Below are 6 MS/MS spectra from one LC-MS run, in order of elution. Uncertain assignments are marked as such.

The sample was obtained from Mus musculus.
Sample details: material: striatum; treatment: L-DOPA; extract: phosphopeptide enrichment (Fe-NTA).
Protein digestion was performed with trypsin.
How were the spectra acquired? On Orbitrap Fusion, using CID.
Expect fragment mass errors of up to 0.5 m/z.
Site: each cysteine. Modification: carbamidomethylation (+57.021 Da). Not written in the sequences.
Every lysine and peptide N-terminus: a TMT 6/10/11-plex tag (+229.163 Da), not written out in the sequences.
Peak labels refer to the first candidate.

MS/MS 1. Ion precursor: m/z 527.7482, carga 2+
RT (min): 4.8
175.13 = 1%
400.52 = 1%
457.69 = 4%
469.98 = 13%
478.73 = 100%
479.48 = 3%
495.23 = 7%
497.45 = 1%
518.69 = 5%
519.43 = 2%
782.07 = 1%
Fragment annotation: none
First choice: not identified

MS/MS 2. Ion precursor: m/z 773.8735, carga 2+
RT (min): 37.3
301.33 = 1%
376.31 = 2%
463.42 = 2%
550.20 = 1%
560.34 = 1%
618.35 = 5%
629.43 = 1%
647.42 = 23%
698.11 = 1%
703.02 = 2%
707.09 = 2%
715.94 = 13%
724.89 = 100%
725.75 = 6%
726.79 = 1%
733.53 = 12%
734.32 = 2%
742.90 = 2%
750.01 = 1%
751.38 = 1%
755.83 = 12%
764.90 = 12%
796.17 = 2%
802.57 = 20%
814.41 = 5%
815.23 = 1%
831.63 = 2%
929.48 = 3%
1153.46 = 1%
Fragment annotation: none
First choice: none found

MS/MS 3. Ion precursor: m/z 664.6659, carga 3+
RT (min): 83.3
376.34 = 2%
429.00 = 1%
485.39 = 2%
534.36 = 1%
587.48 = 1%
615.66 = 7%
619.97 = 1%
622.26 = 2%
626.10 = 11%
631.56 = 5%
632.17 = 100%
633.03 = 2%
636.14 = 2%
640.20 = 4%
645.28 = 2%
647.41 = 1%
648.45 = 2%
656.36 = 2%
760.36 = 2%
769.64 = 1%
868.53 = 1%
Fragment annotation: 632.17 parent-H3PO4 3+ | 376.34 y1
First choice: QAS[Phospho]SRDLGFTEDK [doubtful]; else QASS[Phospho]RDLGFTEDK [doubtful]
The peaks do not settle the modification site.

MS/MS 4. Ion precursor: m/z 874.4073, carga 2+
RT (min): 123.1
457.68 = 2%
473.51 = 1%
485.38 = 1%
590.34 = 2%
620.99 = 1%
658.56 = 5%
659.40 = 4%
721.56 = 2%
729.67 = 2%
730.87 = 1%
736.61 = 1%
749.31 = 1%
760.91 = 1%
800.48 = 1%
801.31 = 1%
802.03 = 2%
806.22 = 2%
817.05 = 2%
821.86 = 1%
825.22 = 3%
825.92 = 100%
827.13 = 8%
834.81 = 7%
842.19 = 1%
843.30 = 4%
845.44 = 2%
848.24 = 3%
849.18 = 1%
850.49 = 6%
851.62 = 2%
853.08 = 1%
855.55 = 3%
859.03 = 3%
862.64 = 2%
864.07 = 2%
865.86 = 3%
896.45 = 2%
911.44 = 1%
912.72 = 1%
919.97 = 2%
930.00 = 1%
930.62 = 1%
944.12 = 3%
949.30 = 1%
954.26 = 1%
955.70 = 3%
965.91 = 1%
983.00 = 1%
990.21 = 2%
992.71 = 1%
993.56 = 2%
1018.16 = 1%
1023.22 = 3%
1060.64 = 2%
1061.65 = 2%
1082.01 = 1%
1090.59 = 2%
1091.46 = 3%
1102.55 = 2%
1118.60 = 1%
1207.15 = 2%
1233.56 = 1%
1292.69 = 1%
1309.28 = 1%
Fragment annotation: none
First choice: unidentified

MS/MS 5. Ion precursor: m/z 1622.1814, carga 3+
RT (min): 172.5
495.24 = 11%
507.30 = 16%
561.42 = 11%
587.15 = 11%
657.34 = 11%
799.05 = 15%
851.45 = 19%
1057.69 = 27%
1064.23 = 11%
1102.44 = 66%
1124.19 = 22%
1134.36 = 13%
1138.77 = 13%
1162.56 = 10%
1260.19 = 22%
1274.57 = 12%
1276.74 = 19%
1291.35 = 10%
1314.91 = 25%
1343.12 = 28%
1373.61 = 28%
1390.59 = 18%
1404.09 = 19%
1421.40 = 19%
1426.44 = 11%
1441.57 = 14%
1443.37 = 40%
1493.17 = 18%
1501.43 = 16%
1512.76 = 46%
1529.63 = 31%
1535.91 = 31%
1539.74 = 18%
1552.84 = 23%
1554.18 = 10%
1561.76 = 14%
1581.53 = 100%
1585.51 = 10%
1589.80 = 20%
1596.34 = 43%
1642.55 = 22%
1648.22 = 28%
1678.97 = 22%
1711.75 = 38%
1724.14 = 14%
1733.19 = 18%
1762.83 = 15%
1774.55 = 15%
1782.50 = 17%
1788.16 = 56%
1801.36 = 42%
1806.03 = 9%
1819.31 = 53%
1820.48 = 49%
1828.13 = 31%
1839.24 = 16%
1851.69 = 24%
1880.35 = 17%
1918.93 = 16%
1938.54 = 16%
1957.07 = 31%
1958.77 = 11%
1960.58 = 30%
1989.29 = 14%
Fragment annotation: none
First choice: unidentified

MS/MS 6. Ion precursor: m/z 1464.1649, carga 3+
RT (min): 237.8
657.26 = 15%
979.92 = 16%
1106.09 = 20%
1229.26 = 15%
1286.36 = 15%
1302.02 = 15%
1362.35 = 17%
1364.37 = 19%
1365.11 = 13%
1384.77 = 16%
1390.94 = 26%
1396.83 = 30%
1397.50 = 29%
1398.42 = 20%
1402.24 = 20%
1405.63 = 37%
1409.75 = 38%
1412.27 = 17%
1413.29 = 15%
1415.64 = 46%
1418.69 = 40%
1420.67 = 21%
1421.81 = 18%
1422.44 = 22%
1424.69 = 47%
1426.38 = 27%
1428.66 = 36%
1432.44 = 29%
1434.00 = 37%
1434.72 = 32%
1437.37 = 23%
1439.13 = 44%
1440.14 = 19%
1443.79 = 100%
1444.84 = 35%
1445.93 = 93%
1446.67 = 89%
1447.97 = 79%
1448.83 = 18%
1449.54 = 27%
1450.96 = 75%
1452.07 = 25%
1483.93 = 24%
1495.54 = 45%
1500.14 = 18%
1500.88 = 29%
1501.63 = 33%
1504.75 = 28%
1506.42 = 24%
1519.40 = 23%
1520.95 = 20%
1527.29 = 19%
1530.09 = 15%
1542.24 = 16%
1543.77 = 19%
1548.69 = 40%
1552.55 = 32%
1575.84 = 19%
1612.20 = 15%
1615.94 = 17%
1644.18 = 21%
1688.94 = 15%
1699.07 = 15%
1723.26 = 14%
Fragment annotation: none
First choice: unknown